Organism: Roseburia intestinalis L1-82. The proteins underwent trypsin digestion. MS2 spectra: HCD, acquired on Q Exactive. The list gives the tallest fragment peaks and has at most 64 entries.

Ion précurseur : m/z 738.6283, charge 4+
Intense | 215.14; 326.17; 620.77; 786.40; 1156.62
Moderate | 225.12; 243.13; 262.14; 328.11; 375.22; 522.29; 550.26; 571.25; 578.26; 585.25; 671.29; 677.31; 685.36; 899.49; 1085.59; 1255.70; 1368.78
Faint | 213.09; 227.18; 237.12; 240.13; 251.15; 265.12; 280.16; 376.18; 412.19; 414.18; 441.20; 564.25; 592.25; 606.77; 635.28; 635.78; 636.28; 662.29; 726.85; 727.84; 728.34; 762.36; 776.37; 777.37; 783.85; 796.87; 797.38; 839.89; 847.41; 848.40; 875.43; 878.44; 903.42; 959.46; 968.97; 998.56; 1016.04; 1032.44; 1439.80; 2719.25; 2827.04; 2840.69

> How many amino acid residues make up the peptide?
It has 27 residues.

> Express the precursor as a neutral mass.
2950.484 Da, calculated as (m/z − 1.00728) × 4.

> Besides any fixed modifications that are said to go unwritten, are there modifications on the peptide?
None to report.

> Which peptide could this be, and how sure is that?
EITPDDLHPNDAGHALVASVITYFLDK (99%)

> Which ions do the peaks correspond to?
215.14 [a2]; 786.40 [y6]; 326.17 [b3-H2O]; 1156.62 [y10]; 899.49 [y7]; 243.13 [b2]; 685.36 [y5]; 262.14 [y2]; 1085.59 [y9]; 522.29 [y4]; 1255.70 [y11]; 578.26 [internal PDDLH]; 328.11 [internal PDD]; 225.12 [b2-H2O]; 375.22 [y3]; 671.29 [b6]; 1368.78 [y12]; 1016.04 [y19^2]; 441.20 [internal PDDL]; 998.56 [y8]; 412.19 [internal TYF]; 237.12 [internal TY-CO]; 839.89 [b16-H2O^2]; 1439.80 [y13]; 213.09 [internal PD]; 592.25 [internal PNDAGH]; 251.15 [internal LH]; 783.85 [b15-NH3^2]; 376.18 [internal FLD]; 265.12 [internal TY]; 903.42 [b8-H2O]; 968.97 [b19-NH3^2]

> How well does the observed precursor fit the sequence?
The calculated m/z is 738.6251, so the error is +4.3 ppm.